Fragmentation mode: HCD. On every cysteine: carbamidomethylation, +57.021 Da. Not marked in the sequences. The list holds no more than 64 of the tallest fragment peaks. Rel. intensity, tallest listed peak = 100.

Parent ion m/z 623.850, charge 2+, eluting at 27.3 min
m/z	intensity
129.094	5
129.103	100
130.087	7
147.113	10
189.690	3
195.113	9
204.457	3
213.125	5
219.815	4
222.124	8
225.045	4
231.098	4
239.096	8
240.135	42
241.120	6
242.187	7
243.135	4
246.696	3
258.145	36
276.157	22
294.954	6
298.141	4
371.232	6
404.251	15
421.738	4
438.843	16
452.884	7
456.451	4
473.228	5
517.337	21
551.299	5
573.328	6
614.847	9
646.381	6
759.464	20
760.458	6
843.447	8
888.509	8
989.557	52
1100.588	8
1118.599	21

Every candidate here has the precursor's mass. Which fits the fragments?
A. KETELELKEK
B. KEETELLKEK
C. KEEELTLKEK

Choice A (KETELELKEK).

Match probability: 0.99
Annotation:
- y1-H2O, 129.103
- y1-NH3, 130.087
- y1, 147.113
- internal ET, 231.098
- b2-H2O, 240.135
- b2-NH3, 241.120
- internal LK, 242.187
- internal EL, 243.135
- b2, 258.145
- y2, 276.157
- y6-H2O++, 371.232
- y3, 404.251
- internal ETEL, 473.228
- y4, 517.337
- precursor-H2O++, 614.847
- y5, 646.381
- y6, 759.464
- b7, 843.447
- y7, 888.509
- y8, 989.557
- b9, 1100.588
- y9, 1118.599